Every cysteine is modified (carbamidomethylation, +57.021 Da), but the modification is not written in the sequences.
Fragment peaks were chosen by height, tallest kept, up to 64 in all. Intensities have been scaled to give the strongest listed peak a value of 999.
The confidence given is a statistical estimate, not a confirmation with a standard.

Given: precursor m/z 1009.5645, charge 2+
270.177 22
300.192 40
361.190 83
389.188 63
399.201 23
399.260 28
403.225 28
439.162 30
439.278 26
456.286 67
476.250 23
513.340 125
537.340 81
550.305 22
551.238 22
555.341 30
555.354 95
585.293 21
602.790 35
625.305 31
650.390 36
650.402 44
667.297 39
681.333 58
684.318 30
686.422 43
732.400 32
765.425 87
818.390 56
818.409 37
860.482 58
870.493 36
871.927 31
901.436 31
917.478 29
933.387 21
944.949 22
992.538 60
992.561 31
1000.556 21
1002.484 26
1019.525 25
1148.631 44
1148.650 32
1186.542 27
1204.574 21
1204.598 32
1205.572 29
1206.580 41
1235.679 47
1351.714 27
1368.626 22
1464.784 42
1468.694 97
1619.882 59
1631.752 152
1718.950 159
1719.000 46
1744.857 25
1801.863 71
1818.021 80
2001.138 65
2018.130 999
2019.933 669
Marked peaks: {"300.192": "b(3)", "399.260": "b(4)", "456.286": "b(5)", "513.340": "y(5)", "537.340": "b(6)-H2O", "555.354": "b(6)", "650.402": "y(6)", "732.400": "y(14) 2+", "765.425": "y(7)", "870.493": "b(9)", "992.561": "y(9)", "1000.556": "parent-H2O 2+", "1148.650": "y(11)", "1235.679": "y(12)", "1351.714": "b(14)-NH3", "1619.882": "y(16)", "1718.950": "y(17)", "1818.021": "y(18)", "2018.130": "parent"}
Peptide call: TVVVGVLDSGVQVDHPGLVK (prob. 99%)
Precursor error: -3.1 ppm
Share of listed intensity explained: 46%
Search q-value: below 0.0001
Protein match: Peptidase S8 (D1632_14605, A0A3M7L7S0)
Residues: 67-86
Organism: Chryseobacterium nematophagum
Observed mass: 2017.114 Da
Apparently also in the isolation window: MSGIYTYGETVHMFVER (2+, m/z 1010.47): b(4) 389.188, y(4) 550.305, y(12) 1468.694, y(13) 1631.752, y(15) 1801.863

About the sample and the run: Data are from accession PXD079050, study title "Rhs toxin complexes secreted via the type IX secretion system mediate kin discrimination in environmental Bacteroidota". Species: Chryseobacterium nematophagum. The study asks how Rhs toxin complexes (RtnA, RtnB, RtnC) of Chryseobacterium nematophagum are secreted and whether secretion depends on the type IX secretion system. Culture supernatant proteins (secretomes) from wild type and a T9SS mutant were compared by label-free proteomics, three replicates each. Cleaved with trypsin. The mass spectrometer used for acquisition was timsTOF HT.